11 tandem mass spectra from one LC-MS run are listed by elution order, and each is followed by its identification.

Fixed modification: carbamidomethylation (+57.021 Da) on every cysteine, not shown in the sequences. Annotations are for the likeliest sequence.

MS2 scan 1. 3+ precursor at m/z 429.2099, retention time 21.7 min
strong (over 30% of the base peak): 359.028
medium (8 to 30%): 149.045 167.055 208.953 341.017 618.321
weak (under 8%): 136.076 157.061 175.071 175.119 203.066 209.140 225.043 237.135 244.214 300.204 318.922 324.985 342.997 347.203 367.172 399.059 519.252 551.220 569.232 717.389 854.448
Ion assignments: 175.071 -> a2 | 175.119 -> y1 | 203.066 -> b2 | 347.203 -> y3 | 519.252 -> y5 | 551.220 -> b5-H2O | 569.232 -> b5 | 618.321 -> y6 | 717.389 -> y7 | 854.448 -> y8
Candidate: SDTQHVVGDTAR
How sure: 99%
Close rivals: none found
Bond coverage: 7 of 11
Species: Entamoeba histolytica

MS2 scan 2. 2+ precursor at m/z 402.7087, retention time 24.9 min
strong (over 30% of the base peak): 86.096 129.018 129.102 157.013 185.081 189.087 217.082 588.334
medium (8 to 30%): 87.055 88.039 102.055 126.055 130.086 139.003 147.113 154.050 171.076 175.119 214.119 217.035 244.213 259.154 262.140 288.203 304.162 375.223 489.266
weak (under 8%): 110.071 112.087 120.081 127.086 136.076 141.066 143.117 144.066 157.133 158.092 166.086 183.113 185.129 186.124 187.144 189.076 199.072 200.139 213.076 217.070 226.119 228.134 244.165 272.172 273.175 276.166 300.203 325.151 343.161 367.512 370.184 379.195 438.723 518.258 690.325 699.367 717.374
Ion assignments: 86.096 -> imm(L/I) | 87.055 -> imm(N) | 88.039 -> imm(D) | 102.055 -> imm(E) | 129.102 -> y1-H2O | 130.086 -> y1-NH3 | 147.113 -> y1 | 189.087 -> a2 | 199.072 -> b2-H2O | 217.082 -> b2 | 262.140 -> y2 | 325.151 -> int. EVN-H2O | 343.161 -> int. EVN | 375.223 -> y3 | 489.266 -> y4 | 588.334 -> y5 | 699.367 -> y6-H2O | 717.374 -> y6
Candidate: SEVNIDK
How sure: 99%
Close rivals: none found
Bond coverage: 6 of 6

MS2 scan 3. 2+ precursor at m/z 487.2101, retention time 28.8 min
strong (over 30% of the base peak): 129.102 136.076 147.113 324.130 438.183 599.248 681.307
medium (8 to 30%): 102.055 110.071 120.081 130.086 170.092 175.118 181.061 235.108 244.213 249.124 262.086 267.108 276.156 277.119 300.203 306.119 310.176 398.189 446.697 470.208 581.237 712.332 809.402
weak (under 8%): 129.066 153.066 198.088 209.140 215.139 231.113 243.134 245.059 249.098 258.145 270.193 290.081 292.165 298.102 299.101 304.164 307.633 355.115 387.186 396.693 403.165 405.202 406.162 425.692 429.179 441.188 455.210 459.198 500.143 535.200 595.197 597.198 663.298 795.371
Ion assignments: 102.055 -> imm(E) | 129.102 -> y1-H2O | 130.086 -> y1-NH3 | 136.076 -> imm(Y) | 147.113 -> y1 | 198.088 -> b2-CH4SO | 245.059 -> b2-NH3 | 262.086 -> b2 | 292.165 -> y2-H2O | 310.176 -> y2 | 403.165 -> int. IEC | 455.210 -> parent-CH4SO^2 | 470.208 -> y3 | 581.237 -> y4-H2O | 599.248 -> y4 | 712.332 -> y5 | 795.371 -> y6-CH4SO
Candidate: NM(+15.99)IECYK
How sure: 99%
Close rivals: none found
Bond coverage: 5 of 6
Species: Entamoeba histolytica

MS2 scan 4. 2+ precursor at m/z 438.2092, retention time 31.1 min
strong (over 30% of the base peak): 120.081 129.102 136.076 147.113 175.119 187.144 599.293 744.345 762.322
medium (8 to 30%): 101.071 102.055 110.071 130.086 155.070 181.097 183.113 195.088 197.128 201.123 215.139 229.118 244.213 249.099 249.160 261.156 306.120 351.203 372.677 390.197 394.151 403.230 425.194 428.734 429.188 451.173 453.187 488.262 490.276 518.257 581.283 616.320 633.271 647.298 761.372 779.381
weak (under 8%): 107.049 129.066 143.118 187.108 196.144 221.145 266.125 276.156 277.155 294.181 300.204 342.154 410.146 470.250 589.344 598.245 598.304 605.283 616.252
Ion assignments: 102.055 -> imm(E) | 175.119 -> y1 | 201.123 -> a2 | 229.118 -> b2 | 403.230 -> y3 | 518.257 -> y4 | 647.298 -> y5 | 762.322 -> y6
Candidate: LDEDIDR
How sure: 90%
Close rivals: none found
Bond coverage: 5 of 6

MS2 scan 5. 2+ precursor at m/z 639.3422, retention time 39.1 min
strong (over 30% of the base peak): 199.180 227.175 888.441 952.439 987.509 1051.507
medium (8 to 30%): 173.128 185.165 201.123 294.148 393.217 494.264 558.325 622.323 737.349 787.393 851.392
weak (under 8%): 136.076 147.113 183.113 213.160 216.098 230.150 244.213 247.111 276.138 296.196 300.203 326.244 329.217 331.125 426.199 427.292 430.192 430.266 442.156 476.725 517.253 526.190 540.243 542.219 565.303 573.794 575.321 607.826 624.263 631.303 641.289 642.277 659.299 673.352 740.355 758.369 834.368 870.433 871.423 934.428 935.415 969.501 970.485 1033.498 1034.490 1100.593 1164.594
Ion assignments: 147.113 -> y1 | 173.128 -> int. VT-CO | 183.113 -> int. VT-H2O | 185.165 -> int. LV-CO | 199.180 -> a2 | 201.123 -> int. VT | 213.160 -> int. LV | 216.098 -> int. TN | 227.175 -> b2 | 230.150 -> y2-CH4SO | 247.111 -> int. VM(+15.99) | 276.138 -> y2-H2O | 294.148 -> y2 | 326.244 -> b3 | 329.217 -> y3-CH4SO | 331.125 -> int. TND | 393.217 -> y3 | 426.199 -> y8^2 | 427.292 -> b4 | 430.192 -> int. VTND | 430.266 -> y4-CH4SO | 476.725 -> y9^2 | 494.264 -> y4 | 517.253 -> y10-H2O^2 | 558.325 -> y6-CH4SO | 565.303 -> y5 | 573.794 -> y11-H2O^2 | 622.323 -> y6 | 673.352 -> y7-CH4SO | 737.349 -> y7 | 787.393 -> y8-CH4SO | 834.368 -> y8-NH3 | 851.392 -> y8 | 888.441 -> y9-CH4SO | 934.428 -> y9-H2O | 935.415 -> y9-NH3 | 952.439 -> y9 | 987.509 -> y10-CH4SO | 1033.498 -> y10-H2O | 1034.490 -> y10-NH3 | 1051.507 -> y10 | 1100.593 -> y11-CH4SO | 1164.594 -> y11
Candidate: ILVTNDGATVM(+15.99)K
How sure: 99%
Close rivals: none found
Bond coverage: 11 of 11

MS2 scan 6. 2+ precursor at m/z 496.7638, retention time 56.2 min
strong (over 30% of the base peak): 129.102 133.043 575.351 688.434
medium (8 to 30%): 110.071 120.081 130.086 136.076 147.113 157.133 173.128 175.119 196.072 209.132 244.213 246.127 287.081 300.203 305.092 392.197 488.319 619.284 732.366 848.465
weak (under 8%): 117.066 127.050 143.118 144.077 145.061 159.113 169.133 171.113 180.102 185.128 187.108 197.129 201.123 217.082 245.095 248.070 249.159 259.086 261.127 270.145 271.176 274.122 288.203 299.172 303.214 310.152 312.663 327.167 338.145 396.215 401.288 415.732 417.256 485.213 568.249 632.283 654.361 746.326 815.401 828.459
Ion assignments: 117.066 -> a2 | 127.050 -> b2-H2O | 133.043 -> imm(C(cam)) | 145.061 -> b2 | 175.119 -> y1 | 271.176 -> y2-NH3 | 287.081 -> b3-H2O | 288.203 -> y2 | 305.092 -> b3 | 401.288 -> y3 | 415.732 -> y7-H2O^2 | 488.319 -> y4 | 575.351 -> y5 | 688.434 -> y6 | 848.465 -> y7
Candidate: GSCISSLLR
How sure: 99%
Close rivals: none found
Bond coverage: 7 of 8

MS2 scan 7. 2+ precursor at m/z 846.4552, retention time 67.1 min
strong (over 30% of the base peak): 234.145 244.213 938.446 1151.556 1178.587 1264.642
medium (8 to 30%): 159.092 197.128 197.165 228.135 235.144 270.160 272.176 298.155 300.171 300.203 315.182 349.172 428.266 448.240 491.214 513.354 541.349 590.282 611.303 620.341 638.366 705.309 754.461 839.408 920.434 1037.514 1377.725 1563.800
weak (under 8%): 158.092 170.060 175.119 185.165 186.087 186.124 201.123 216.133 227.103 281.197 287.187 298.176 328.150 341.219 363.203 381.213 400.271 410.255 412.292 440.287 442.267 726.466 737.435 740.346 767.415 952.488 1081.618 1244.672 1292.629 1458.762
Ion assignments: 159.092 -> imm(W) | 197.128 -> int. VP | 216.133 -> y2-H2O | 228.135 -> int. IN | 234.145 -> y2 | 272.176 -> int. WI-CO | 287.187 -> a2 | 298.155 -> b2-NH3 | 298.176 -> int. VPT | 300.171 -> int. WI | 315.182 -> b2 | 328.150 -> int. PTE | 341.219 -> int. IIN | 349.172 -> y3 | 400.271 -> a3 | 410.255 -> b3-H2O | 428.266 -> b3 | 440.287 -> int. IINV | 448.240 -> y4 | 491.214 -> int. PTEY | 513.354 -> a4 | 541.349 -> b4 | 590.282 -> int. PTEYV | 611.303 -> y5 | 638.366 -> b5-NH3 | 705.309 -> int. PTEYVD | 726.466 -> a6 | 737.435 -> b6-NH3 | 740.346 -> y6 | 754.461 -> b6 | 920.434 -> y8-H2O | 938.446 -> y8 | 1037.514 -> y9 | 1151.556 -> y10 | 1244.672 -> b10 | 1264.642 -> y11 | 1377.725 -> y12 | 1458.762 -> b12 | 1563.800 -> y13
Candidate: KWIINVPTEYVDSK
How sure: 99%
Close rivals: none found
Bond coverage: 11 of 13
Species: Entamoeba histolytica

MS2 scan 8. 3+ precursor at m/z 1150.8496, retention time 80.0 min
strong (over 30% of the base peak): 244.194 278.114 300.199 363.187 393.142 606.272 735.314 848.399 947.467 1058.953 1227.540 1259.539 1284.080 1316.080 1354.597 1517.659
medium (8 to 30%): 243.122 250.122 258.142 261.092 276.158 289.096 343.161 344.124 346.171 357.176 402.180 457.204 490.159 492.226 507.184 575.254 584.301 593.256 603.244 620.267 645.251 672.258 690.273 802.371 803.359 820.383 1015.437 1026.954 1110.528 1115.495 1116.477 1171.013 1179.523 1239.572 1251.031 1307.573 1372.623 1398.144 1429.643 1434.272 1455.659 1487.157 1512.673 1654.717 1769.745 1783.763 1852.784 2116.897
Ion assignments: 258.142 -> y2-H2O | 276.158 -> y2 | 278.114 -> int. YN | 289.096 -> int. CQ | 343.161 -> int. DNL | 357.176 -> int. IEN | 363.187 -> y3 | 393.142 -> int. YND | 402.180 -> int. LCQ | 457.204 -> int. NDNL | 492.226 -> y4 | 507.184 -> int. YNDN | 593.256 -> b5 | 606.272 -> y5 | 690.273 -> b6-NH3 | 735.314 -> y6 | 802.371 -> b7-H2O | 803.359 -> b7-NH3 | 820.383 -> b7 | 848.399 -> y7 | 947.467 -> y8 | 1015.437 -> y16^2 | 1026.954 -> y17-CH4SO^2 | 1058.953 -> y17^2 | 1110.528 -> y9 | 1115.495 -> y18^2 | 1171.013 -> b19^2 | 1179.523 -> y19^2 | 1227.540 -> y20-CH4SO^2 | 1239.572 -> y10 | 1251.031 -> y20-NH3^2 | 1259.539 -> y20^2 | 1284.080 -> y21-CH4SO^2 | 1307.573 -> y21-NH3^2 | 1316.080 -> y21^2 | 1354.597 -> y11 | 1372.623 -> y22^2 | 1429.643 -> y23^2 | 1487.157 -> y24^2 | 1517.659 -> y12 | 1654.717 -> y13 | 1769.745 -> y14 | 1852.784 -> y15-CH4SO | 2116.897 -> y17
Candidate: SIYNDNLLCQLSLM(+15.99)DHYDEYVIENESEK
How sure: 99%
Close rivals: none found
Bond coverage: 22 of 27
Species: Entamoeba histolytica

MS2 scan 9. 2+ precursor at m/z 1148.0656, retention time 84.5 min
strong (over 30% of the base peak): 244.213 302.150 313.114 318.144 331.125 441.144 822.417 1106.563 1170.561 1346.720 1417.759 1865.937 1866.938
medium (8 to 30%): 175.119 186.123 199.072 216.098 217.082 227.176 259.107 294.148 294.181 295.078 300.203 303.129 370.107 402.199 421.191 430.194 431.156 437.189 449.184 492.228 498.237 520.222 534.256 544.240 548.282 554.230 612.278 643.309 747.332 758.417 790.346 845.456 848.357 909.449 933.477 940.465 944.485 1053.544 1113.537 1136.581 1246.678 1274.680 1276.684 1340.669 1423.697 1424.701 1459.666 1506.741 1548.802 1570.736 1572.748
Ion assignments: 199.072 -> b2-H2O | 217.082 -> b2 | 294.181 -> y2 | 303.129 -> a3 | 313.114 -> b3-H2O | 318.144 -> int. PGY | 331.125 -> b3 | 402.199 -> a4 | 430.194 -> b4 | 449.184 -> int. PGYM | 520.222 -> int. PGYMA | 747.332 -> b7 | 933.477 -> y16^2 | 1136.581 -> y9 | 1346.720 -> y11 | 1417.759 -> y12 | 1548.802 -> y13 | 1865.937 -> y16 | 1866.938 -> y16 13C
Candidate: DTNVPGYMAPLTEEQLEIFK
How sure: 90%
Close rivals: none found
Bond coverage: 8 of 19
Species: Entamoeba histolytica

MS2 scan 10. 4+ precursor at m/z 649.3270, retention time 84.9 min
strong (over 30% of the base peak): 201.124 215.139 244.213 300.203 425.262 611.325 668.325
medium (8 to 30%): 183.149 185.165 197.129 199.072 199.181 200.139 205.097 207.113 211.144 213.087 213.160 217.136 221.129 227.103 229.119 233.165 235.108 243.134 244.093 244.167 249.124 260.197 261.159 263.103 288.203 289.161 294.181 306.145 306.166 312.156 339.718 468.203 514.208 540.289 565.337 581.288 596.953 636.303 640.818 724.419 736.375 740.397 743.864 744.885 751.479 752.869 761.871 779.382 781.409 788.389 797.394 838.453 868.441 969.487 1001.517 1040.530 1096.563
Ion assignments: 215.139 -> a2 | 243.134 -> b2 | 288.203 -> y2 | 306.166 -> y5^2 | 425.262 -> y3 | 540.289 -> y4 | 611.325 -> y5 | 752.869 -> b13-H2O^2 | 761.871 -> b13^2 | 788.389 -> b14-H2O^2 | 797.394 -> b14^2 | 838.453 -> y7 | 1001.517 -> y8
Candidate: ELDNEKIHEAIETAYNIADHLR
How sure: 90%
Close rivals: none found
Bond coverage: 8 of 21
Species: Entamoeba histolytica

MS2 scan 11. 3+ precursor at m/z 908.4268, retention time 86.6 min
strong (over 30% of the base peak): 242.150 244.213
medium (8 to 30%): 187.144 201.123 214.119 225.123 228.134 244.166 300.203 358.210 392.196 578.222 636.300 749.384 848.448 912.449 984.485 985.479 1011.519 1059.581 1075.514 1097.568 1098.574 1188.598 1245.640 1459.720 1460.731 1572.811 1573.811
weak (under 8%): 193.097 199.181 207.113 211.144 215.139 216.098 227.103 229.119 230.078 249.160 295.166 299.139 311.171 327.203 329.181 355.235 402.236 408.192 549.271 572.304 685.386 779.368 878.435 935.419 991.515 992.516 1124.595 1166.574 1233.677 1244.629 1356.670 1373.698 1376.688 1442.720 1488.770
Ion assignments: 193.097 -> a2 | 244.166 -> y2 | 402.236 -> y4 | 549.271 -> y5 | 572.304 -> y6-CH4SO | 578.222 -> b5 | 636.300 -> y6 | 685.386 -> y7-CH4SO | 749.384 -> y7 | 848.448 -> y8-CH4SO | 912.449 -> y8 | 935.419 -> b8 | 1011.519 -> y9-CH4SO | 1075.514 -> y9 | 1124.595 -> y10-CH4SO | 1188.598 -> y10
Candidate: GYDNQPLFNNDGSLLYYLSM(+15.99)SAPK
How sure: 90%
Close rivals: none found
Bond coverage: 10 of 23
Species: Entamoeba histolytica

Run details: Organism: Entamoeba histolytica HM-1:IMSS. Sample conditions: strain: HM-1:IMSS; material: trophozoites; genotype: empty vector (pEhEx-HA mock); treatment: DSP crosslinking; medium: BIS medium; extract: anti-HA co-immunoprecipitation eluate. Digestion: trypsin. The mass spectrometer used for acquisition was Orbitrap Fusion Lumos.